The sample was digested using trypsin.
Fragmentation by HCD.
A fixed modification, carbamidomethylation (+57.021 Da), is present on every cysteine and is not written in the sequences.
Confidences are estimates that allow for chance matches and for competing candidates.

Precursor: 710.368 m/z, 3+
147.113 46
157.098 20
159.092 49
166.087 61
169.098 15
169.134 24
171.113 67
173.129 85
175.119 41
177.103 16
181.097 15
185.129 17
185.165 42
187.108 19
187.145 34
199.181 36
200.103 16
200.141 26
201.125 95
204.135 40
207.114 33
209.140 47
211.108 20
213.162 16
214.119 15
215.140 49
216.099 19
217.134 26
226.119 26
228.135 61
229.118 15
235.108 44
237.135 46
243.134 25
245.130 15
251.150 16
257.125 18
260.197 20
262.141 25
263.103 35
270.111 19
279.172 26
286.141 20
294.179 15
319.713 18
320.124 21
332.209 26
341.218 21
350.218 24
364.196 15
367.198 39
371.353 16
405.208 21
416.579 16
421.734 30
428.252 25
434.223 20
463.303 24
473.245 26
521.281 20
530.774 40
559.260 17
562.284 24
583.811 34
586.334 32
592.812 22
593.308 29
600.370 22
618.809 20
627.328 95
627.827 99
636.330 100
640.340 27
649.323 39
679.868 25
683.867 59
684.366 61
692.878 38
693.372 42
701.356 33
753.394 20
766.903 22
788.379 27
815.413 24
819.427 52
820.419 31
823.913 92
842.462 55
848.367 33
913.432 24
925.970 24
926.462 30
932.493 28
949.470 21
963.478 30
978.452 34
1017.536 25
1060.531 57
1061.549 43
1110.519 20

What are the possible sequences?
HVLIHNQPTSGSLFDFGLF
Estimated confidence: confident

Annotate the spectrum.
* 166.087 = y1
* 209.140 = a2
* 237.135 = b2
* 279.172 = y2
* 286.141 = internal-PTS
* 320.124 = internal-DFG
* 332.209 = b3-H2O
* 350.218 = b3
* 421.734 = b7^2
* 463.303 = b4
* 583.811 = b11-H2O^2
* 592.812 = b11^2
* 600.370 = b5
* 627.328 = b12-H2O^2
* 627.827 = b12-NH3^2
* 636.330 = b12^2
* 683.867 = b13-H2O^2
* 684.366 = b13-NH3^2
* 692.878 = b13^2
* 815.413 = b15-NH3^2
* 823.913 = b15^2
* 842.462 = b7
* 925.970 = b17^2